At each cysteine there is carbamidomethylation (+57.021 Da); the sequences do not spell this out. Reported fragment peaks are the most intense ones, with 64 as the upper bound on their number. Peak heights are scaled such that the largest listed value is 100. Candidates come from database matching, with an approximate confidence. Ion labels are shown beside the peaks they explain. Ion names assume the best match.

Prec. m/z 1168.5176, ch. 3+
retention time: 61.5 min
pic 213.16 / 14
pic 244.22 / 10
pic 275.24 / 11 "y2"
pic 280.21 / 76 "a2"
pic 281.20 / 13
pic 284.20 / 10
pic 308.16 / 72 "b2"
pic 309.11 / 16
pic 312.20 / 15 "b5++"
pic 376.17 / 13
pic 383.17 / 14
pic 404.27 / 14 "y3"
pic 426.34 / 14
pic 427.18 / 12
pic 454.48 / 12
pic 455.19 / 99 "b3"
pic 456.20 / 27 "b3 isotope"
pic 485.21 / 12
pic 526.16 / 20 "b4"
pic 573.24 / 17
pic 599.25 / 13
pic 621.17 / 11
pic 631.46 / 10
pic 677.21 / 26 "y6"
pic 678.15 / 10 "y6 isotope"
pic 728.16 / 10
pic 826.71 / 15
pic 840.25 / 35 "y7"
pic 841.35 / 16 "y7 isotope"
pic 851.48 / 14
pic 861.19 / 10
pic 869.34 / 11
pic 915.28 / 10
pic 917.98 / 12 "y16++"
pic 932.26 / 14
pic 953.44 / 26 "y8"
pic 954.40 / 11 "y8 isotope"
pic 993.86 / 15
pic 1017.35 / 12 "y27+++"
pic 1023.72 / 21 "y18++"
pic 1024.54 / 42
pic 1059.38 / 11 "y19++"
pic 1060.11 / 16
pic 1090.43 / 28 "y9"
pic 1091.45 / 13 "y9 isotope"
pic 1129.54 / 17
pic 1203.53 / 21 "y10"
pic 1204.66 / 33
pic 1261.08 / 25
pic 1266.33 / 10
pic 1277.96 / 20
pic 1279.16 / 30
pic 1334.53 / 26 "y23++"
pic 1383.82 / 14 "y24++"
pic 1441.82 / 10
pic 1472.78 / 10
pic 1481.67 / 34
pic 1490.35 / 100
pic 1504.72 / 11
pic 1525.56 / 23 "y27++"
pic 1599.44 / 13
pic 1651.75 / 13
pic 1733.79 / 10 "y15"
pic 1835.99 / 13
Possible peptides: {"CFFAPDVFNCQAPDTGNMEVLHLYGSEEQK": "almost certain"}
PTMs: only the fixed ones | Formula: C153H223N39O50S3 | Monoisotopic mass: 3502.5268 Da | Bonds covered: 17 of 29 | Stretches of unproven order: C1-F2, F8-Q11, P13-D14, G16-V20, G25-E27, Q29-K30

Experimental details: Species listed for the study: Homo sapiens and Human coronavirus OC43. Recorded for this sample: strain: HEK293; material: cells. Enzymatic digestion was performed using trypsin. Instrument used: Orbitrap Fusion Lumos. Fragmentation used: HCD. Fragment tolerance: 0.5 m/z.